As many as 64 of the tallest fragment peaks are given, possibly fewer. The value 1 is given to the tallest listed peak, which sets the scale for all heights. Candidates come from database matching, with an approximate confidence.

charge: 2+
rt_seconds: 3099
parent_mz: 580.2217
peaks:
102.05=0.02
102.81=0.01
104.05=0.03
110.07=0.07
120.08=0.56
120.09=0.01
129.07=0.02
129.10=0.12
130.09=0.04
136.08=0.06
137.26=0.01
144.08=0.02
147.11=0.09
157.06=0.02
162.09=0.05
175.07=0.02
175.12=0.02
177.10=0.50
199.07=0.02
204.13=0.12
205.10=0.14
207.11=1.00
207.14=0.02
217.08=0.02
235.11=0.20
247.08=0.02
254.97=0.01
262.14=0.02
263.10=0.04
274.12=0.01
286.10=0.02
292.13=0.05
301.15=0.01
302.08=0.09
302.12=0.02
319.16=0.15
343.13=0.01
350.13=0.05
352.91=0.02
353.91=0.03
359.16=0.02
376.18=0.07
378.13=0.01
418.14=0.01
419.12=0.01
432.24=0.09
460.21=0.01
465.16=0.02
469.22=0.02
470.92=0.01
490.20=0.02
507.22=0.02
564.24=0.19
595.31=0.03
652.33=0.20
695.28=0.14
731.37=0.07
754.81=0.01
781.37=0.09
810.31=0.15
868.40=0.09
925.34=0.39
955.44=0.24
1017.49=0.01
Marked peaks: 147.11 is y1 | 262.14 is y2 | 376.18 is y3 | 507.22 is y4 | 564.24 is y5 | 695.28 is y6 | 810.31 is y7 | 925.34 is y8 | 235.11 is b2 | 350.13 is b3 | 465.16 is b4 | 129.10 is y1-H2O | 130.09 is y1-NH3 | 359.16 is y3-NH3 | 490.20 is y4-NH3 | 207.11 is a2 | 247.08 is int. DM | 263.10 is int. FD | 378.13 is int. FDD | 418.14 is int. GMND | 419.12 is int. DDMG | 104.05 is M immonium | 120.08 is F immonium
Top candidate: SFDDMGMNDK
Assignment confidence: almost certain, 99%
Calculated monoisotopic mass: 1158.4322 Da
Precursor error: -2.9 ppm
Explained intensity: 57%
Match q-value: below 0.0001
Precursor neutral mass: 1158.429 Da
Residues whose order the peaks leave open: S1-F2

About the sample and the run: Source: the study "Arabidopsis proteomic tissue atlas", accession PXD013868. The sample was prepared from Arabidopsis thaliana. Conditions of this sample: strain: Columbia-0; genotype: wild type. Digestion enzyme: trypsin. The fragmentation method was HCD, and the measurements were made on Q Exactive HF.